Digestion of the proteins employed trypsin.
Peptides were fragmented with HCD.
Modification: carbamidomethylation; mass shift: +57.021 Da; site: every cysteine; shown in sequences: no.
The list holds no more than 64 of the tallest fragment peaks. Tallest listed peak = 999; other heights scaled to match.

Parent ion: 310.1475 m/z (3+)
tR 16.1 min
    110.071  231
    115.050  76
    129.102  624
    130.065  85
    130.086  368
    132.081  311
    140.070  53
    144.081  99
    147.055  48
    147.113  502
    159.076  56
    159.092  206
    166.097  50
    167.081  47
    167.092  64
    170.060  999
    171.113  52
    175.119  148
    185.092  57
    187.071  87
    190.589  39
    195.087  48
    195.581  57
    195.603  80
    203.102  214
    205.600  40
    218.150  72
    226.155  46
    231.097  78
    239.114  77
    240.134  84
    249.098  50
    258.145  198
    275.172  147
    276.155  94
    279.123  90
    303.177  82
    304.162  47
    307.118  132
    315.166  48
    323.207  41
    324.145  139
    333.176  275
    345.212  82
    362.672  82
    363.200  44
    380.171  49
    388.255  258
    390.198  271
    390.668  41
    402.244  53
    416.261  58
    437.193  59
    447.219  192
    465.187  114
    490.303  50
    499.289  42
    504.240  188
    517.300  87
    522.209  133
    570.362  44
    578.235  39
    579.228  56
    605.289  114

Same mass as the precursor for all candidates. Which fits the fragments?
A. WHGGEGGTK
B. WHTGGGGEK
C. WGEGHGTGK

Best fit: B

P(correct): 0.99
Fragment assignments: 110.071 -> immonium H, 129.102 -> y1-H2O, 130.086 -> y1-NH3, 147.113 -> y1, 159.092 -> immonium W, 167.092 -> y3^2, 195.603 -> y4^2, 258.145 -> y2-H2O, 276.155 -> y2, 315.166 -> y3-H2O, 324.145 -> b2, 333.176 -> y3, 362.672 -> y8-H2O^2, 390.198 -> y4, 447.219 -> y5, 504.240 -> y6, 605.289 -> y7